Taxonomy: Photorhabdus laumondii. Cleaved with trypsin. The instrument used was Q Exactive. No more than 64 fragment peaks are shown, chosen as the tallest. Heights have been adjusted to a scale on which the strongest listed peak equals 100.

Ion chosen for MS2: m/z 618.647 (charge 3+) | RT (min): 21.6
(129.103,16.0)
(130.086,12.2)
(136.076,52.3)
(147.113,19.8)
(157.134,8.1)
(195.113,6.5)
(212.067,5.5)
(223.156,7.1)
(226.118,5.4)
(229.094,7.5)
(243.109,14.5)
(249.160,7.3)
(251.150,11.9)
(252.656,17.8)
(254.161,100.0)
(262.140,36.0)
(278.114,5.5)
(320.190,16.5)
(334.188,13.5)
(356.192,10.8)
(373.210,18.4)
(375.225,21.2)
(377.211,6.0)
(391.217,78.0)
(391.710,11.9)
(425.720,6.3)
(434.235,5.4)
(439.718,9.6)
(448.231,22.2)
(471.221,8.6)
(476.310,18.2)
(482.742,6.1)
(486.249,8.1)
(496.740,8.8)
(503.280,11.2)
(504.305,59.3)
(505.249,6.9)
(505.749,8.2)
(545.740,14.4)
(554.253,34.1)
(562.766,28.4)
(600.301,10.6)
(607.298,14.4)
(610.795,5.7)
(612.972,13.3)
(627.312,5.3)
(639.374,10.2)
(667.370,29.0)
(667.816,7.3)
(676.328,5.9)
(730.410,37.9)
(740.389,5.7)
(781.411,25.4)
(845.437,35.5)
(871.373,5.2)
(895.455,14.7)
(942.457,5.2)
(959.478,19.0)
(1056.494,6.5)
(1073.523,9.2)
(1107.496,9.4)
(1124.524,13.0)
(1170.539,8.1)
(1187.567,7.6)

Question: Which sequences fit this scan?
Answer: RPHLYNNNDINQLDK (prob. 99%)

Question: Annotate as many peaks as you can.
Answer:
mz,ion
147.113,y(1)+ +K
262.140,y(2)+ +D
375.225,y(3)+ +L
503.280,y(4)+ +Q
730.410,y(6)+ +IN
845.437,y(7)+ +D
959.478,y(8)+ +N
1073.523,y(9)+ +N
1187.567,y(10)+ +N
254.161,b(2)+ +RP
391.217,b(3)+ +H
504.305,b(4)+ +L
252.656,b(4)++
667.370,b(5)+ +Y
334.188,b(5)++
781.411,b(6)+ +N
895.455,b(7)+ +N
448.231,b(7)++
505.249,b(8)++ +N
1124.524,b(9)+ +D
562.766,b(9)++
676.328,b(11)++ +IN
129.103,y(1)-H2O+
130.086,y(1)-NH3+
600.301,y(5)-NH3+
942.457,y(8)-NH3+
1056.494,y(9)-NH3+
1170.539,y(10)-NH3+
373.210,b(3)-H2O+
439.718,b(7)-NH3++
496.740,b(8)-NH3++
1107.496,b(9)-NH3+
554.253,b(9)-NH3++
610.795,b(10)-NH3++
667.816,b(11)-NH3++
476.310,a(4)+
639.374,a(5)+
612.972,prec-NH3+++
223.156,HL-CO internal
229.094,NN internal
243.109,NQ internal
251.150,HL internal
278.114,YN internal
356.192,INQ internal
471.221,DINQ internal
136.076,imm(Y)
505.749,b(8)++ M+1

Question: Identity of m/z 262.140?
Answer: At m/z 262.140: y(2)+, corresponding to the last 2 residues (DK), charge 1+.

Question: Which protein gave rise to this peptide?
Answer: 4-hydroxyphenylacetate 3-monooxygenase, oxygenase component (hpaB, A0A6L9JNE8), residues 503 to 517.